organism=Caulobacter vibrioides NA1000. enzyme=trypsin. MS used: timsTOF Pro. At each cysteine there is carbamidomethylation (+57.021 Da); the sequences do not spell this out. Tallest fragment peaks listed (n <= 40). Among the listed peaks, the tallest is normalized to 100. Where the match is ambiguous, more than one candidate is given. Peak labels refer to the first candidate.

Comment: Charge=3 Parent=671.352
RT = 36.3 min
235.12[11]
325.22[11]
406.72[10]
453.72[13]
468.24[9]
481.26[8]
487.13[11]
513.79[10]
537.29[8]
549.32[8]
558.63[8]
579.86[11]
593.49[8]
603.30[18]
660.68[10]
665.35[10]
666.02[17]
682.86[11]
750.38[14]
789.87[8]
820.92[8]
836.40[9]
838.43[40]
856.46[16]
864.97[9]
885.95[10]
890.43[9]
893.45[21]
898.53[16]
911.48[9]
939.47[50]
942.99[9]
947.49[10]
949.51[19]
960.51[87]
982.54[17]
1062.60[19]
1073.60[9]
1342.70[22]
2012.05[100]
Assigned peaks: 537.29 (y9²⁺); 603.30 (y5); 665.35 (parent-H2O³⁺); 682.86 (y12-H2O²⁺); 750.38 (y6); 838.43 (b8); 885.95 (y16²⁺); 911.48 (a9); 939.47 (b9); 960.51 (y8); 1073.60 (y9)
Proposed peptide: KLMAADAHTIPLFPETEK
Est. probability: 90%
Modifications: none
Formula: C91H146N22O27S
Share of listed intensity explained: 38%
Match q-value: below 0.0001
Protein match: GPH-family phosphatase (CCNA_01715, A0A0H3C789)
Protein positions: 85-102
Organism: Caulobacter vibrioides
Neutral mass: 2011.034 Da
Stretches of unproven order: K1-L2, M3-H8, P11-L12, P14-K18